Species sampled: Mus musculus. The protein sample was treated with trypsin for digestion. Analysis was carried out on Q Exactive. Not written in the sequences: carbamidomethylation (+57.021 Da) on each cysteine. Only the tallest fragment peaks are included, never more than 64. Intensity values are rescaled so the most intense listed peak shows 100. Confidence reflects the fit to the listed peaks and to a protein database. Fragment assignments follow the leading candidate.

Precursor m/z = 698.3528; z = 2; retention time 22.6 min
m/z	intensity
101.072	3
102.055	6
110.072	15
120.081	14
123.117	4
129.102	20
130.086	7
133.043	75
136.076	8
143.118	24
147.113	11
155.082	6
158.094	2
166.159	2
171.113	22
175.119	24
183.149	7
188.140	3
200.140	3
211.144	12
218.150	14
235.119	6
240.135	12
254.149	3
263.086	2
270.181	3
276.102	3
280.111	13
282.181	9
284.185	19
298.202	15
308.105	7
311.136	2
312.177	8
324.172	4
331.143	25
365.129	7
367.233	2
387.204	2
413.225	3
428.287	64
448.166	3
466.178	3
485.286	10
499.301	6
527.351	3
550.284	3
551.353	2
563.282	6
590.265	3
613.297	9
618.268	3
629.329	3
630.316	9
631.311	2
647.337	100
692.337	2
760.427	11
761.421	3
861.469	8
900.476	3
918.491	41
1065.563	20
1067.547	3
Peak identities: 110.072: immonium H, 120.081: immonium F, 133.043: immonium C(cam), 143.118: a2+, 158.094: y1-NH3+, 171.113: b2+, 175.119: y1+, 183.149: internal IP-CO, 211.144: internal IP, 235.119: internal PH, 280.111: internal CF-CO, 308.105: internal CF, 312.177: y2+, 331.143: b3+, 365.129: internal CFG, 413.225: y3+, 466.178: internal CFGT, 550.284: y4+, 613.297: y10++, 618.268: b6-H2O+, 629.329: y5-H2O+, 630.316: y5-NH3+, 647.337: y5+, 760.427: y6+, 861.469: y7+, 900.476: y8-H2O+, 918.491: y8+, 1065.563: y9+
Candidates:
* GLCFGTIPHTHR (firm)
PTMs: only the fixed ones
Calculated mass: 1394.6877 Da
Matched intensity: 64%
Cleavages seen: 10 of 11
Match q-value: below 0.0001
Source protein: DNA segment, Chr 17, human D6S56E 5 (D17H6S56E-5, A0ABJ3HKP8)
Location: 381-392
Taxon: Mus musculus
Neutral mass: 1394.691 Da